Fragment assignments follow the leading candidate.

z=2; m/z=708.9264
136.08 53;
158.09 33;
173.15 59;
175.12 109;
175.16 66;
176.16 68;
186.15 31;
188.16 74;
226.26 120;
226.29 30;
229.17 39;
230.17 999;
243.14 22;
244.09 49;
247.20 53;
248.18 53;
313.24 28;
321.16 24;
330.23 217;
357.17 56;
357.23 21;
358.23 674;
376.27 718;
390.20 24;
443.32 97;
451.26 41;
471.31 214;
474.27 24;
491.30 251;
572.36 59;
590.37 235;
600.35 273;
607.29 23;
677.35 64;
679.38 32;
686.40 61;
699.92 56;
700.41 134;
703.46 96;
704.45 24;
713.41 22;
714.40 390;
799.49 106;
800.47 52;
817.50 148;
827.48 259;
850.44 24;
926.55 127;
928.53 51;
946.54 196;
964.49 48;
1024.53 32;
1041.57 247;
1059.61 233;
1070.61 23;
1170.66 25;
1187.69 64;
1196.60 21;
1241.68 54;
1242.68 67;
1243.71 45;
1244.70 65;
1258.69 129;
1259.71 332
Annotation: 376.27 is y1 +K[TMT6plex]; 491.30 is y2 +D; 590.37 is y3 +V; 703.46 is y4 +I; 817.50 is y5 +N; 946.54 is y6 +E; 358.23 is b1 +[TMT6plex]-Q; 471.31 is b2 +I; 600.35 is b3 +E; 714.40 is b4 +N; 827.48 is b5 +I; 926.55 is b6 +V; 1041.57 is b7 +D; 799.49 is y5-H2O; 800.47 is y5-NH3; 928.53 is y6-H2O; 330.23 is a1; 443.32 is a2; 572.36 is a3; 686.40 is a4; 699.92 is precursor-H2O²⁺; 700.41 is precursor-NH3²⁺; 243.14 is int. IE; 244.09 is int. EN; 357.17 is int. IEN; 230.17 is cleaved tag
ID: [TMT6plex]-QIENIVDK[TMT6plex]
Reliability: almost certain
Mods: a TMT 6/10/11-plex tag on the N-terminus and a TMT 6/10/11-plex tag on K8
Precursor mass error: -0.5 ppm
Cleavages seen: 7 of 7
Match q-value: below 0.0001
Protein: Large subunit GTPase 1 homolog (LSG1, Q9H089)

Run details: Sample origin: Homo sapiens. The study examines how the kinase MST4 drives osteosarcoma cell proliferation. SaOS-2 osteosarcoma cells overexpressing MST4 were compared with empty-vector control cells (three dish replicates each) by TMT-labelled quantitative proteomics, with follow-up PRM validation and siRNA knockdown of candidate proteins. Sample conditions: strain: SaOS-2; material: osteosarcoma cells; tmt mix: MST4 overexpression and empty vector control, three replicates each. Digestion enzyme: trypsin. Instrument = Orbitrap Fusion; fragmentation = HCD.